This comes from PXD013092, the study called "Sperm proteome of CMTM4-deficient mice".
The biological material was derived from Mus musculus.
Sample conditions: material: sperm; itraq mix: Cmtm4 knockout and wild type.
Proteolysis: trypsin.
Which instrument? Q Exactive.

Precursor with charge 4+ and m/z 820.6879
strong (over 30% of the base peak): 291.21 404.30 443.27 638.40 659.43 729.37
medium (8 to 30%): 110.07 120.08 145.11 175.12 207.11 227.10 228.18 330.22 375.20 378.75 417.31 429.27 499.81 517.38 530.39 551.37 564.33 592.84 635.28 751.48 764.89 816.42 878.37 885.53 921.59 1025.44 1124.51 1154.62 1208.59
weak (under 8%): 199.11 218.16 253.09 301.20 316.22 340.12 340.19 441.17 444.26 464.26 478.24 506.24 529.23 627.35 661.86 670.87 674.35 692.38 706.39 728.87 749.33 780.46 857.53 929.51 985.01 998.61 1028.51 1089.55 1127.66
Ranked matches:
#1 [iTRAQ4plex]-K[iTRAQ4plex]IEPELEGSSAVTSHDSSTN[Deamidated]GLISFIK[iTRAQ4plex] | 0.90
Theoretical neutral mass: 3278.7247 Da
Precursor error: -0.7 ppm
Backbone bonds with an ion: 16 of 26
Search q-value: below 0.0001
Protein: Glucose-6-phosphate isomerase (Gpi, P06745)
Residues: 524-550
Protein's organism: Mus musculus
Precursor neutral mass: 3278.722 Da
Residues whose order the peaks leave open: S9-D16, S17-N20
Peak identities:
| m/z | ion |
|---|---|
| 291.21 | y1 |
| 638.40 | y4 |
| 404.30 | y2 |
| 659.43 | b3 |
| 443.27 | b5^2 |
| 885.53 | b5 |
| 551.37 | y3 |
| 145.11 | cleaved tag |
| 330.22 | b3^2 |
| 499.81 | b6^2 |
| 751.48 | y5 |
| 110.07 | imm. H |
| 564.33 | b7^2 |
| 120.08 | imm. F |
| 378.75 | b4^2 |
| 227.10 | internal-EP |
| 592.84 | b8^2 |
| 530.39 | b2 |
| 417.31 | b1 |
| 1208.59 | b21^2 |
| 921.59 | y7 |
| 998.61 | b6 |
| 1127.66 | b7 |
| 670.87 | b10-H2O^2 |
| 340.19 | internal-IEP |
| 253.09 | internal-HD |
| 340.12 | internal-SHD |
| 857.53 | a5 |
| 627.35 | b9-H2O^2 |
| 706.39 | b11-H2O^2 |
| 985.01 | b16^2 |
| 441.17 | internal-TSHD |
| 199.11 | internal-EP-CO |